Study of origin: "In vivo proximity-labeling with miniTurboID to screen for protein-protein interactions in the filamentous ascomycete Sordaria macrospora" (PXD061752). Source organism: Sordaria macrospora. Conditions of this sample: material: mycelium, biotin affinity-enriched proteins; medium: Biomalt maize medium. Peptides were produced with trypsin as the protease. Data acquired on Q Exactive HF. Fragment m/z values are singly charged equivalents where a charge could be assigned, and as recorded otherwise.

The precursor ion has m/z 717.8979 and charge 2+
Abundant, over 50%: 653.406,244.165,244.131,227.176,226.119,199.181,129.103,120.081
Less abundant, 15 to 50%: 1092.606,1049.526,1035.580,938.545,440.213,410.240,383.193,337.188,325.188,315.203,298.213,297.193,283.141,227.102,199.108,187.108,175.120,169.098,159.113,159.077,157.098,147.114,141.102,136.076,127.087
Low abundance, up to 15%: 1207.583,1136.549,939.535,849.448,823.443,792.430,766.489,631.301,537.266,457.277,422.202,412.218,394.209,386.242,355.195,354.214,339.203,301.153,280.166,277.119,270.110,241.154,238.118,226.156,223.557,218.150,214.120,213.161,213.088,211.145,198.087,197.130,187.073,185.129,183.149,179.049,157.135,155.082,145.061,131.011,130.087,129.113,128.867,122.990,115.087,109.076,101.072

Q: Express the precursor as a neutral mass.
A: 1433.781 Da. Working: subtract the proton mass 1.00728 from the m/z, then multiply by 2.

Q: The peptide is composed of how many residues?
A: A total of 16 residues.

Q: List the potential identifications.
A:
* GVSVGPN(deam)GIPVAAAPK, very likely

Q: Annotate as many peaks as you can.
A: 127.087 -> internal-GP-CO, 129.103 -> a2, 130.087 -> y1-NH3, 141.102 -> internal-AP-CO, 147.114 -> y1, 155.082 -> internal-GP, 157.098 -> b2, 159.113 -> internal-VS-CO, 169.098 -> internal-AP, 183.149 -> internal-IP-CO, 187.108 -> internal-VS, 197.130 -> internal-PV, 211.145 -> internal-IP, 213.088 -> internal-PN(deam), 214.120 -> internal-AAA, 226.119 -> b3-H2O, 226.156 -> y2-H2O, 244.131 -> b3, 244.165 -> y2, 270.110 -> internal-GPN(deam), 297.193 -> y3-H2O, 315.203 -> y3, 325.188 -> b4-H2O, 339.203 -> internal-PVAA, 383.193 -> internal-PN(deam)GI, 386.242 -> y4, 410.240 -> internal-PVAAA, 457.277 -> y5, 653.406 -> y7, 766.489 -> y8, 938.545 -> y10, 1035.580 -> y11, 1092.606 -> y12

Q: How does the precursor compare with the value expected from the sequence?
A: m/z calculated: 717.9012. Resulting error: -4.6 ppm.

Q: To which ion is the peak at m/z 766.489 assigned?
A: The ion y8 accounts for m/z 766.489: the last 8 residues (IPVAAAPK), charge 1+.

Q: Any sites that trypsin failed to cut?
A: Zero.

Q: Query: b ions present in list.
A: b2 and b3.